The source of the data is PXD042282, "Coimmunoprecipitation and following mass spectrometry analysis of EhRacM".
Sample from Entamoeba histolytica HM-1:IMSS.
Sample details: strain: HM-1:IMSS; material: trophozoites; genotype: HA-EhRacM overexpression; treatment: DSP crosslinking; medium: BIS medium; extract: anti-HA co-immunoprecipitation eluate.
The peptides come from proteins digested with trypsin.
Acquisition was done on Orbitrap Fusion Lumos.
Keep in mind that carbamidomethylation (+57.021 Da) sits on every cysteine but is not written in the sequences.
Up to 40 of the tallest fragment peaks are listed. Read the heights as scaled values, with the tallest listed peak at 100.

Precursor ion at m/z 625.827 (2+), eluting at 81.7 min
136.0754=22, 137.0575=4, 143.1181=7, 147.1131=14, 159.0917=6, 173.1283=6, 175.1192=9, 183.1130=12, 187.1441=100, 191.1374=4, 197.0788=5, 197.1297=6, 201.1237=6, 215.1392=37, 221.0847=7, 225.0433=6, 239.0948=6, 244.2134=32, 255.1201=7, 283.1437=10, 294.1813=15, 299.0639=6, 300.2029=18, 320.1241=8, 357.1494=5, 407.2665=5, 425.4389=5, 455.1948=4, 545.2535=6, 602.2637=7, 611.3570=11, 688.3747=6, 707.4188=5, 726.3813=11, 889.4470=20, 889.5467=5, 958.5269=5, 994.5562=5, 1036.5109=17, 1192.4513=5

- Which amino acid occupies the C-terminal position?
  Lysine [K].

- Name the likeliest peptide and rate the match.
  1. TLFYDGFIFK (99%)

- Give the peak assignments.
    136.0754 immonium Y
  147.1131 y1
  187.1441 a2
  197.1297 b2-H2O
  215.1392 b2
  294.1813 y2
  320.1241 internal DGF
  407.2665 y3
  611.3570 y5
  726.3813 y6
  889.4470 y7
  1036.5109 y8

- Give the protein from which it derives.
  Transcription initiation factor SPT5, putative (EHI_187280, C4LVU5), residues 321 to 330.

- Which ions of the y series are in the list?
  y1, y2, y3, y5, y6, y7 and y8.